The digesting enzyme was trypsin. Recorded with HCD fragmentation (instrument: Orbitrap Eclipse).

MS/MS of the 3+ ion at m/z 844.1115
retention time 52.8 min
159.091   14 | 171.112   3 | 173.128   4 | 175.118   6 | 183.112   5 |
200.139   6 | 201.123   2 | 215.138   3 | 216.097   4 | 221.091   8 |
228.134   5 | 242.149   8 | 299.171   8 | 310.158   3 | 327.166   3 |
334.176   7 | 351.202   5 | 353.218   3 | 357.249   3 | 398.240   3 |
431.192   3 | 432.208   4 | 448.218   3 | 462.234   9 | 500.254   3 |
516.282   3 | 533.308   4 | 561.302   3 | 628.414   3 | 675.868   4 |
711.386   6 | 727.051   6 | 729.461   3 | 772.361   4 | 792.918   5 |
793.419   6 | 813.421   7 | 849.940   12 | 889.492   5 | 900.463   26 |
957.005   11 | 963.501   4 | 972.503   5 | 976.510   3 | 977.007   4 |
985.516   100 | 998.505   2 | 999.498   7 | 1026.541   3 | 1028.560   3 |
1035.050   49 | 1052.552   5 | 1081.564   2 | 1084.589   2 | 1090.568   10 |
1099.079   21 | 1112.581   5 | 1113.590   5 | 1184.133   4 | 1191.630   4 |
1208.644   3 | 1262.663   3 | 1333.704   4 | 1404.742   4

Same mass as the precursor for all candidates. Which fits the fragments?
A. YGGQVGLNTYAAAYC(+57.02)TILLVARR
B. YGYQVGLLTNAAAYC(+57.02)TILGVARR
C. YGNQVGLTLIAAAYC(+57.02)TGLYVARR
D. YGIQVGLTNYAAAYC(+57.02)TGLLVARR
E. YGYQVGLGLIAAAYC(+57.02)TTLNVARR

D, that is, YGIQVGLTNYAAAYC(+57.02)TGLLVARR.

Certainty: very high, 99%
Annotation: int(GI) at 171.112, y1 at 175.118, int(QV-CO) at 200.139, int(LT) at 215.138, int(TN) at 216.097, b2 at 221.091, int(QV) at 228.134, int(IQ) at 242.149, int(GIQ) at 299.171, b3 at 334.176, int(GIQV) at 398.240, b4 at 462.234, a5 at 533.308, b5 at 561.302, y12++ at 675.868, y13++ at 711.386, y14++ at 792.918, y14++ 13C at 793.419, y15++ at 849.940, y16++ at 900.463, y17++ at 957.005, y18-H2O++ at 976.510, y18-NH3++ at 977.007, y18++ at 985.516, y19-NH3++ at 1026.541, y9-NH3 at 1028.560, y19++ at 1035.050, y20-NH3++ at 1090.568, y20++ at 1099.079, y22++ at 1184.133, y10-NH3 at 1191.630, y10 at 1208.644, y11-NH3 at 1262.663, y12-NH3 at 1333.704, y13-NH3 at 1404.742